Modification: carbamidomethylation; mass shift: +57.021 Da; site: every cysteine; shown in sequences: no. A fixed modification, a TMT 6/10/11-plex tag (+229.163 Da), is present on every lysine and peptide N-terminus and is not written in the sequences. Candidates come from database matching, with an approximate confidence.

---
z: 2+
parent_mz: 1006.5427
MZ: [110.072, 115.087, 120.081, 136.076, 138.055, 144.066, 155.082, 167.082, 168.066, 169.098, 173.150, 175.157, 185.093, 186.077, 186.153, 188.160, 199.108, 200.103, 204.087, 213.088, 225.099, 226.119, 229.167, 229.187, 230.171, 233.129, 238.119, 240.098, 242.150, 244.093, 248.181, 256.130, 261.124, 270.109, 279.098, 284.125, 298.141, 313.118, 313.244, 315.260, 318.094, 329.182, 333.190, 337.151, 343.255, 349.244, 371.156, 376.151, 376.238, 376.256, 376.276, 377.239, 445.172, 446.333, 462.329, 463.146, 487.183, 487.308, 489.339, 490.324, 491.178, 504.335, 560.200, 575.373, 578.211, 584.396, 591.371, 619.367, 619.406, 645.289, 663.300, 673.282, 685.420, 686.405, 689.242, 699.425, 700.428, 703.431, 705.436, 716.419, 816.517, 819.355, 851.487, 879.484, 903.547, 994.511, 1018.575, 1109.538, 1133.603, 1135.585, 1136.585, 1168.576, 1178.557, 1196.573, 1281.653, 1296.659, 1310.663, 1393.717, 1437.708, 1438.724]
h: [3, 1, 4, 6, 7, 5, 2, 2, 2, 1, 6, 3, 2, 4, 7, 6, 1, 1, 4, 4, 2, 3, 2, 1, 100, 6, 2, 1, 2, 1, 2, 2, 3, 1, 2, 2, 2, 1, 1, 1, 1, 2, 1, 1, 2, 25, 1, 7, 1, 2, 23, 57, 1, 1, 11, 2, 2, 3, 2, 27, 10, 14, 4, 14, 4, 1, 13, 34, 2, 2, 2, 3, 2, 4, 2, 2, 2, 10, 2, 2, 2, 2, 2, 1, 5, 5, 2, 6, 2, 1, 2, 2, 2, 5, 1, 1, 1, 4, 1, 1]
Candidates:
* FLEPYN[Deamidated]DSIQAQK (99%)
Modified residues: deamidation on N6 | Monoisotopic mass: 2011.0668 Da | Matched intensity: 76% | From protein: Sodium/potassium-transporting ATPase subunit beta-2 (Atp1b2, P14231) | Location: 113-125 | Protein's organism: Mus musculus | Neutral mass: 2011.071 Da
Fragment matches: [(376.276, "y1 +K"), (504.335, "y2 +Q"), (575.373, "y3 +A"), (703.431, "y4 +Q"), (816.517, "y5 +I"), (903.547, "y6 +S"), (1018.575, "y7 +D"), (1133.603, "y8 +N[Deamidated]"), (1296.659, "y9 +Y"), (1393.717, "y10 +P"), (377.239, "b1 +F"), (490.324, "b2 +L"), (619.367, "b3 +E"), (716.419, "b4 +P"), (879.484, "b5 +Y"), (994.511, "b6 +N[Deamidated]"), (1109.538, "b7 +D"), (1196.573, "b8 +S"), (1437.708, "b10 +IQ"), (487.308, "y2-NH3"), (685.420, "y4-H2O"), (686.405, "y4-NH3"), (1178.557, "b8-H2O"), (349.244, "a1"), (462.329, "a2"), (591.371, "a3"), (851.487, "a5"), (1168.576, "a8"), (200.103, "int QA"), (233.129, "int PY-CO"), (242.150, "int IQ"), (261.124, "int PY"), (279.098, "int YN[Deamidated]"), (318.094, "int N[Deamidated]DS"), (329.182, "int SIQ"), (376.151, "int PYN[Deamidated]"), (491.178, "int PYN[Deamidated]D"), (578.211, "int PYN[Deamidated]DS"), (120.081, "F immonium"), (136.076, "Y immonium"), (230.171, "intact tag"), (1438.724, "b10 isotope")]

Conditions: In terms of species, the sample is from Mus musculus. The study examines signaling changes underlying beta-cell dysfunction in obese diabetic db/db mice and their recovery toward a normal phenotype when moved from a hyperglycemic to a euglycemic environment. Pancreatic islets from db/db and wild-type mice were profiled by TMT-based quantitative phosphoproteomics and sialylated N-glycopeptide proteomics. The sample: strain: C57BL/6J; material: pancreatic islets.